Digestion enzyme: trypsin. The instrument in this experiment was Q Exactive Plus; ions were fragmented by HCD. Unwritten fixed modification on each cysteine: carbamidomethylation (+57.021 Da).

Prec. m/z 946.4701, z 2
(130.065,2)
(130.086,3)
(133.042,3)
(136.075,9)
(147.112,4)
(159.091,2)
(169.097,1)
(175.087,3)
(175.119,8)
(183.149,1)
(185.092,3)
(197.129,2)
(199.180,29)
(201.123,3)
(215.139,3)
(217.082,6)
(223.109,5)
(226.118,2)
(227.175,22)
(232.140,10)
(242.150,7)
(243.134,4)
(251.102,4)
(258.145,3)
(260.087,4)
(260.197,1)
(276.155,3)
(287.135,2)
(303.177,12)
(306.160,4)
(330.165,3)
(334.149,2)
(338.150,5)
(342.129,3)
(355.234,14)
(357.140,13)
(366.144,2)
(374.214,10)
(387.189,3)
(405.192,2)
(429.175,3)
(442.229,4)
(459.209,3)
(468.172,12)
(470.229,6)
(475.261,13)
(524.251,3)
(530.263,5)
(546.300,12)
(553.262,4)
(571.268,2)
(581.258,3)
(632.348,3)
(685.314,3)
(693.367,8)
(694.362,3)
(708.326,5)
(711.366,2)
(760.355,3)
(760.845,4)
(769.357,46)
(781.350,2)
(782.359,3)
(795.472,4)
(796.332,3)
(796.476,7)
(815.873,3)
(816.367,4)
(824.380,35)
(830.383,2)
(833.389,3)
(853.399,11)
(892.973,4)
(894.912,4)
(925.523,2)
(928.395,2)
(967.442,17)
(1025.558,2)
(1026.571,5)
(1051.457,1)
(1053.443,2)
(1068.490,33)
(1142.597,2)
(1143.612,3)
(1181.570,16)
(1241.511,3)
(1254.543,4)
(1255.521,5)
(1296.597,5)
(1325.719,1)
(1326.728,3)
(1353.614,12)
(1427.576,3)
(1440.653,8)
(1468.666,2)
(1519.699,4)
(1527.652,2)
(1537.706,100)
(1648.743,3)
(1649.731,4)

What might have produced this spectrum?
LLQPSGDITNCFATAAGR
Probability correct: 0.99

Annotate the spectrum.
m/z 133.042: immonium C(cam)
m/z 175.119: y1
m/z 185.092: internal PS
m/z 197.129: internal IT-18
m/z 199.180: a2
m/z 215.139: internal IT
m/z 226.118: internal QP
m/z 227.175: b2
m/z 232.140: y2
m/z 242.150: internal LQ
m/z 260.087: internal SGD
m/z 303.177: y3
m/z 330.165: internal DIT
m/z 355.234: b3
m/z 357.140: internal PSGD
m/z 374.214: y4
m/z 387.189: internal GDIT
m/z 475.261: y5
m/z 546.300: y6
m/z 571.268: internal PSGDIT
m/z 693.367: y7
m/z 711.366: b7
m/z 760.355: y15-18^2
m/z 760.845: y15-17^2
m/z 769.357: y15^2
m/z 824.380: y16-18^2
m/z 833.389: y16^2
m/z 853.399: y8
m/z 967.442: y9
m/z 1051.457: y10-17
m/z 1068.490: y10
m/z 1181.570: y11
m/z 1296.597: y12
m/z 1353.614: y13
m/z 1440.653: y14
m/z 1519.699: y15-18
m/z 1537.706: y15
m/z 1648.743: y16-17

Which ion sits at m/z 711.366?
m/z 711.366 is identified as b7, representing the first 7 residues (LLQPSGD), charge 1+.

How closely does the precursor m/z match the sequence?
theoretical_mz=946.4702; error=-0.1 ppm.

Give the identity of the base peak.
m/z 1537.706 is identified as y15, representing the last 15 residues (PSGDITNCFATAAGR), charge 1+.